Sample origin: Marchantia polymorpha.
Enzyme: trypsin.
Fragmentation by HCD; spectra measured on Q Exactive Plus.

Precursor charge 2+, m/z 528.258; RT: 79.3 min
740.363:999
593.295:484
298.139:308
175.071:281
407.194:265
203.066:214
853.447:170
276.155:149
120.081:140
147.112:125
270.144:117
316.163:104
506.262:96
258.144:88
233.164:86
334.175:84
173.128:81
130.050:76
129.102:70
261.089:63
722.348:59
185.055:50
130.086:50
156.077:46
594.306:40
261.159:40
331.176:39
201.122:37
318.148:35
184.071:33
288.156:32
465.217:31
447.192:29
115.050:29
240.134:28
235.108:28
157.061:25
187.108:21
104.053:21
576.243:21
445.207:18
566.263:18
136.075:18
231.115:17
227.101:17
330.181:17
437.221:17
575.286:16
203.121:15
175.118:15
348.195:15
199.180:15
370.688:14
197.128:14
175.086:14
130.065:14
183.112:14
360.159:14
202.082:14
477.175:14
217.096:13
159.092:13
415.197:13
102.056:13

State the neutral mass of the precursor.
The expression (m/z − 1.00728) × 2 evaluates to 1054.501 Da.

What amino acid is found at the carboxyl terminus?
Lysine, written K.

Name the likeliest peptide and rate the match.
- DSIFSVMEK	confident

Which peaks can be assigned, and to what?
immonium E at 102.056, immonium M at 104.053, immonium F at 120.081, y1-H2O at 129.102, y1-NH3 at 130.086, y1 at 147.112, internal SI-CO at 173.128, a2 at 175.071, internal SI-H2O at 183.112, b2-H2O at 185.055, internal SV at 187.108, internal SI at 201.122, b2 at 203.066, internal VM-CO at 203.121, internal FS-H2O at 217.096, internal VM at 231.115, internal IF-CO at 233.164, internal FS at 235.108, y2-H2O at 258.144, internal ME at 261.089, internal IF at 261.159, y2 at 276.155, a3 at 288.156, b3-H2O at 298.139, internal FSV-H2O at 316.163, internal SVM at 318.148, internal FSV at 334.175, internal VME at 360.159, y6 2+ at 370.688, y3 at 407.194, b4-H2O at 445.207, internal SVME at 447.192, internal FSVM at 465.217, y4 at 506.262, y5-H2O at 575.286, y5 at 593.295, y6-H2O at 722.348, y6 at 740.363, y7 at 853.447